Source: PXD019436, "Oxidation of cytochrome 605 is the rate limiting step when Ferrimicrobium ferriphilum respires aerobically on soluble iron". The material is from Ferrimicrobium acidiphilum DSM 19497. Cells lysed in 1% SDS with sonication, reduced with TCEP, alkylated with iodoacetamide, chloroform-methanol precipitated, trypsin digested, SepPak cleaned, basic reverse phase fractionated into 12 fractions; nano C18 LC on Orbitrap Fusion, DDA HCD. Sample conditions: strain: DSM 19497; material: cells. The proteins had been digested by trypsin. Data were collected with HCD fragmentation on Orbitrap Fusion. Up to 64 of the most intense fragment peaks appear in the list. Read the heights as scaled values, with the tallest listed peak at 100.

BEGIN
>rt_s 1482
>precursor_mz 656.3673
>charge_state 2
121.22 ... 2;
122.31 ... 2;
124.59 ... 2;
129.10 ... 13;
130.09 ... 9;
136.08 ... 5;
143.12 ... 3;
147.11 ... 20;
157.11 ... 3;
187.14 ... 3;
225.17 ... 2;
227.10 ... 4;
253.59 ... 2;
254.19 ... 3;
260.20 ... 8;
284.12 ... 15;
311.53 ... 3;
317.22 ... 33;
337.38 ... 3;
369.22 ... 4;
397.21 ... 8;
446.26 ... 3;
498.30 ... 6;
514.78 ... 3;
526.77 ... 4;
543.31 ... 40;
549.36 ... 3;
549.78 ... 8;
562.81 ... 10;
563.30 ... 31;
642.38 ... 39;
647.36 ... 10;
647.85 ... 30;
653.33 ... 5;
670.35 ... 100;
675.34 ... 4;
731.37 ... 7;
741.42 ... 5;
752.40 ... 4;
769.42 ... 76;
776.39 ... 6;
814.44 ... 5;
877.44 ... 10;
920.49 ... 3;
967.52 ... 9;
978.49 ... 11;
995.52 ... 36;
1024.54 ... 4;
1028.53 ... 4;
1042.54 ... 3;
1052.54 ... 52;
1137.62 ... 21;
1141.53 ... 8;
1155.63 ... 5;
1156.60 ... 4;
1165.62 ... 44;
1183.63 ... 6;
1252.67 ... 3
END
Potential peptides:
1. RIVEGDVPEGLK, very high, 99%
PTMs: none
Formula: C57H98N16O19
Calculated monoisotopic mass: 1310.7194 Da
Precursor mass error: +0.5 ppm
Backbone bonds with an ion: 9 of 11
From protein: Chaperone protein ClpB (clpB, A0A0D8FVV8)
Observed mass: 1310.720 Da
Order taken from the database: V3-E4, G5-D6
Fragment assignments: [(147.11, "y(1)"), (260.20, "y(2)"), (317.22, "y(3)"), (446.26, "y(4)"), (543.31, "y(5)"), (642.38, "y(6)"), (1042.54, "y(10)"), (1155.63, "y(11)"), (498.30, "b(4)"), (670.35, "b(6)"), (769.42, "b(7)"), (995.52, "b(9)"), (1052.54, "b(10)"), (526.77, "b(10)(2+)"), (1165.62, "b(11)"), (129.10, "y(1)-H2O"), (130.09, "y(1)-NH3"), (1137.62, "y(11)-H2O"), (653.33, "b(6)-NH3"), (752.40, "b(7)-NH3"), (978.49, "b(9)-NH3"), (741.42, "a(7)"), (967.52, "a(9)"), (1024.54, "a(10)"), (647.36, "precursor-H2O(2+)"), (647.85, "precursor-NH3(2+)"), (227.10, "int PE"), (284.12, "int PEG"), (397.21, "int PEGL")]